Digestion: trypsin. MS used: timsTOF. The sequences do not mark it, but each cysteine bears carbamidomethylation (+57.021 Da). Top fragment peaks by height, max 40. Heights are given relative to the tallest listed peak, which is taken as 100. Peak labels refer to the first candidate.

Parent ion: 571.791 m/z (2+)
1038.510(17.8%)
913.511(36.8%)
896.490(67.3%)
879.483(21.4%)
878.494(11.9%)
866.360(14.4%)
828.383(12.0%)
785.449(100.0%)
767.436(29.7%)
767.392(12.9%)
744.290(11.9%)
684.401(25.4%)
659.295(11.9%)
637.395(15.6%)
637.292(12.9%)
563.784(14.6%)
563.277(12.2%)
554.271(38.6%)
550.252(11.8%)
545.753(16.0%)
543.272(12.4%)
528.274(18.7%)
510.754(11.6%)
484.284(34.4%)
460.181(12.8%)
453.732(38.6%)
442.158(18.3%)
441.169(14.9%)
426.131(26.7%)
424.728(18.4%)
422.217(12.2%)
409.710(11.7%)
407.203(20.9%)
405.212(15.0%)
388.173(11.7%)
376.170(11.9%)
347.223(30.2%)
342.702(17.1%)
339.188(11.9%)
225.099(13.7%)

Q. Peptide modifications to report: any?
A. No modification to report.

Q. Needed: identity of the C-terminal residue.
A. K, lysine.

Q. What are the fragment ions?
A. 342.702 (y6++), 347.223 (y3), 441.169 (b4-H2O), 442.158 (b4-NH3), 484.284 (y4), 563.277 (precursor-NH3++), 563.784 (precursor-NH3++ 13C), 659.295 (b6), 684.401 (y6), 767.436 (y7-H2O), 785.449 (y7), 866.360 (b8-NH3), 896.490 (y8-NH3), 913.511 (y8)

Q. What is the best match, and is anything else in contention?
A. DNQTLSHSLK - 99%